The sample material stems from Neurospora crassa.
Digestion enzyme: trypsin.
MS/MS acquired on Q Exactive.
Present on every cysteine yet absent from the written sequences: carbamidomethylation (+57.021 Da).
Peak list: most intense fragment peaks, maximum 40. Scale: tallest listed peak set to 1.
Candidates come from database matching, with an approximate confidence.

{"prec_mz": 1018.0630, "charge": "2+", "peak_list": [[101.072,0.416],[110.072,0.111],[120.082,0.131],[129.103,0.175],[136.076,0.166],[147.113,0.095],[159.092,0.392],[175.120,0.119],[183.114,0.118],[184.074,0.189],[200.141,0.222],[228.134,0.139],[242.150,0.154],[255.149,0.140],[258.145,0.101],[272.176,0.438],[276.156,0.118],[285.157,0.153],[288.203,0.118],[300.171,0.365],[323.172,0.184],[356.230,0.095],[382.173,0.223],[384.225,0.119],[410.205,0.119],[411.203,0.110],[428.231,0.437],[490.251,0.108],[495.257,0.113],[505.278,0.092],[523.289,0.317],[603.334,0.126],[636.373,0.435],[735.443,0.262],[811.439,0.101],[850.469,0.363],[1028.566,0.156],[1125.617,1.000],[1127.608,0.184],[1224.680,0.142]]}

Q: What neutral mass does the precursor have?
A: By the relation M = (m/z − 1.00728) × 2, M is 2034.111 Da.

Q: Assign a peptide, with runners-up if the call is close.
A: WLQVGGGLVPPQSLIVDEK [99%]

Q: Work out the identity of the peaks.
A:
y10: 1125.617
a2: 272.176
b3: 428.231
internal-PPQSLI: 636.373
immonium Q: 101.072
immonium W: 159.092
b2: 300.171
internal-PPQSL: 523.289
internal-QV-CO: 200.141
internal-PPQ: 323.172
y1-H2O: 129.103
y9: 1028.566
internal-LQ: 242.150
internal-QVG: 285.157
y11: 1224.680
internal-QV: 228.134
y5: 603.334
internal-PPQS: 410.205
y2: 276.156
b3-NH3: 411.203
y4: 490.251
b8: 811.439
y2-H2O: 258.145
y1: 147.113

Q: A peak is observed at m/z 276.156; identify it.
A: It is y2 at m/z 276.156: the last 2 residues (EK), charge 1+.

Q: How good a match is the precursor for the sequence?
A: The calculated m/z comes out at 1018.0648, for an error of -1.7 ppm.

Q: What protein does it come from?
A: Signal peptidase complex subunit 1 (NCU11313, A7UWR4), residues 82 to 100.

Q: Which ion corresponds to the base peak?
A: m/z 1125.617 is due to y10, that is, the last 10 residues (PPQSLIVDEK), charge 1+.